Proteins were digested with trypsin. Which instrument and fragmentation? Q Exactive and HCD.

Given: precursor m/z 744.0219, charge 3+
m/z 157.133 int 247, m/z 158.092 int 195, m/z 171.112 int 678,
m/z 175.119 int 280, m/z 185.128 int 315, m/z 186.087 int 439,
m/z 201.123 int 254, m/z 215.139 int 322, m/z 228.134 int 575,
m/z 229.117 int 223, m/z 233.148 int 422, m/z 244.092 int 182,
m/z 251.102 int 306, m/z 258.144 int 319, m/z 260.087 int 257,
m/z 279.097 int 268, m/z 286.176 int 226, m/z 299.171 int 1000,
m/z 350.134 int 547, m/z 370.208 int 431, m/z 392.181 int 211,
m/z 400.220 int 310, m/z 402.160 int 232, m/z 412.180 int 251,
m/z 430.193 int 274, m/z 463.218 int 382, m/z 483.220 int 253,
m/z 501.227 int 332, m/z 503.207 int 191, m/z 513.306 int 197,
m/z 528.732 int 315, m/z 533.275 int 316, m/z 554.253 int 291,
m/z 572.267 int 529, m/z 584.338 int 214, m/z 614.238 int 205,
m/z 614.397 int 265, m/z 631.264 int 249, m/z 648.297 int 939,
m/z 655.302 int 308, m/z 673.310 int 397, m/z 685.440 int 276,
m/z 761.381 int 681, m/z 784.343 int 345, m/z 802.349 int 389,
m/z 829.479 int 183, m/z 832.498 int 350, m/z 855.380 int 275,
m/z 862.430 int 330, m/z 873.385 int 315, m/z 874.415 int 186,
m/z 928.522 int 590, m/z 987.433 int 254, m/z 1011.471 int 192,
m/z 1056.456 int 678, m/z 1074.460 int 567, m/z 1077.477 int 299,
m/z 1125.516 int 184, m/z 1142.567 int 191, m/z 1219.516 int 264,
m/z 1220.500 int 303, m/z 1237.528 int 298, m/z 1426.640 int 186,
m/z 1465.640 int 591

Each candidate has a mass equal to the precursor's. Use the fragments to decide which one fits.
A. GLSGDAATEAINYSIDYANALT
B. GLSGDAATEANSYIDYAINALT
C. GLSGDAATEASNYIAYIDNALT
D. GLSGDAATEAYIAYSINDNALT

Option B: GLSGDAATEANSYIDYAINALT.

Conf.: 99%
Peak identities: y2 = 233.15; b2 = 171.11; b3 = 258.14; b5 = 430.19; b6 = 501.23; b7 = 572.27; b8 = 673.31; b9 = 802.35; b10 = 873.39; b11 = 987.43; b12 = 1074.46; b13 = 1237.53; b15 = 1465.64; y2-H2O = 215.14; y3-H2O = 286.18; y4-H2O = 400.22; y5-H2O = 513.31; y6-H2O = 584.34; y8-H2O = 862.43; b5-H2O = 412.18; b6-H2O = 483.22; b7-H2O = 554.25; b8-H2O = 655.30; b9-H2O = 784.34; b10-H2O = 855.38; b12-H2O = 1056.46; b13-H2O = 1219.52; b13-NH3 = 1220.50; int AI-CO = 157.13; int AN-CO = 158.09; int AI = 185.13; int AN = 186.09; int LS = 201.12; int IN = 228.13; int ID = 229.12; int GDA = 244.09; int SY = 251.10; int SGD = 260.09; int DY = 279.10; int AIN = 299.17; int DYA = 350.13; int AINA = 370.21; int YID = 392.18; int EANS = 402.16; int IDYA = 463.22